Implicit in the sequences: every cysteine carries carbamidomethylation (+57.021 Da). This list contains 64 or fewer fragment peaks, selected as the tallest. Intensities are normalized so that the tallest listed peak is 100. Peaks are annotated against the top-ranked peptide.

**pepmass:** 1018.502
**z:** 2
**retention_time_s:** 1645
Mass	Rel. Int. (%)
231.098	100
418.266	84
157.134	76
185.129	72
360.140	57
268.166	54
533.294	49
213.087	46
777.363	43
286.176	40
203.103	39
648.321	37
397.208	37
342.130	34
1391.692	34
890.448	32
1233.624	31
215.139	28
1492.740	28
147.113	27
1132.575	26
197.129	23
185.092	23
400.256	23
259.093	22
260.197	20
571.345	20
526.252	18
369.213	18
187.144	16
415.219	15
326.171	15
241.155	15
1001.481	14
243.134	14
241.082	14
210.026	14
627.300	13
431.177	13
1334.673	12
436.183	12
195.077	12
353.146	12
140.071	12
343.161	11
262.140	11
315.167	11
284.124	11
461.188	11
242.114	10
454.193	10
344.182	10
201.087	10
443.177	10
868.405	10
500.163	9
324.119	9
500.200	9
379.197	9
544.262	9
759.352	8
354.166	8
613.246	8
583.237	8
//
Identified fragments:
mz,ion
147.113,y1
260.197,y2
418.266,y4
533.294,y5
648.321,y6
777.363,y7
890.448,y8
1132.575,y10
1233.624,y11
1334.673,y12
1391.692,y13
1492.740,y14
185.129,b2
286.176,b3
415.219,b4
544.262,b5
400.256,y4-H2O
759.352,y7-H2O
1001.481,y9-H2O
268.166,b3-H2O
397.208,b4-H2O
526.252,b5-H2O
627.300,b6-H2O
157.134,a2
185.092,int. TT-H2O
187.144,int. LT-CO
197.129,int. LT-H2O
203.103,int. TT
213.087,int. TE-H2O
215.139,int. LT
231.098,int. TE
241.082,int. EE-H2O
243.134,int. IE
259.093,int. EE
326.171,int. LTE-H2O
342.130,int. TEE-H2O
344.182,int. LTE
360.140,int. TEE
461.188,int. TEET
Peptide call: ALTEETGTTIEIEDDGTIK [confident]
Formula: C85H142N20O37 | Theoretical neutral mass: 2034.9845 Da | Matched intensity: 82% | From protein: Polyribonucleotide nucleotidyltransferase (pnp, A0ABR9Z6Z0) | Residues: 579-597 | Protein's organism: Vibrio anguillarum | Precursor neutral mass: 2034.989 Da | Order not fixed by the main ion series: A1-L2, I10-E11, G16-T17

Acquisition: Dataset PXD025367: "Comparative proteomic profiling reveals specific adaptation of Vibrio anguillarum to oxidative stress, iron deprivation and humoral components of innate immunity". Species sampled: Vibrio anguillarum. Proteolysis was carried out with trypsin. How were the spectra acquired? On Q Exactive, using HCD.